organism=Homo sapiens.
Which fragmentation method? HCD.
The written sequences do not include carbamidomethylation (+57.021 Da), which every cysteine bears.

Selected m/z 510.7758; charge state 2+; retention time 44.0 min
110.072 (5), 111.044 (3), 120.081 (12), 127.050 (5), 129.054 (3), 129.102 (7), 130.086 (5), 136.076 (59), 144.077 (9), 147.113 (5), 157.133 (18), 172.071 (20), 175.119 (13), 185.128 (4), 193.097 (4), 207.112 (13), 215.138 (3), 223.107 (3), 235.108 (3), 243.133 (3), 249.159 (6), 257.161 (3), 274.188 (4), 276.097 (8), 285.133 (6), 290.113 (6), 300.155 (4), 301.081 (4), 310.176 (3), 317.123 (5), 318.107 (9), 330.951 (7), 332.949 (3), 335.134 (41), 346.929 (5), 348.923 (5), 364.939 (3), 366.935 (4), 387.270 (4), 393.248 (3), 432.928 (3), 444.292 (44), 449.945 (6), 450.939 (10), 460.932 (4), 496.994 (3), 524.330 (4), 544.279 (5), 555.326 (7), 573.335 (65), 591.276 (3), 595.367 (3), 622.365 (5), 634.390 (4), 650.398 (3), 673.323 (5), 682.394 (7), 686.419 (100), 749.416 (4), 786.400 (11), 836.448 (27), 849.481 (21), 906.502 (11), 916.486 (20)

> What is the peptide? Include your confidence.
NGYLEGLVR
Assignment confidence: 0.99
Lower-ranked matches: none in contention

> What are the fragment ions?
136.076 Imm-Y | 144.077 a2 | 172.071 b2 | 175.119 y1 | 215.138 LE-CO internal | 243.133 LE internal | 257.161 y2-NH3 | 274.188 y2 | 300.155 LEG internal | 317.123 b3-H2O | 318.107 b3-NH3 | 335.134 b3 | 387.270 y3 | 444.292 y4 | 555.326 y5-H2O | 573.335 y5 | 686.419 y6 | 849.481 y7 | 906.502 y8

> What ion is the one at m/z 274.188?
The peak at m/z 274.188 comes from y2, that is, the last 2 residues (VR), charge 1+.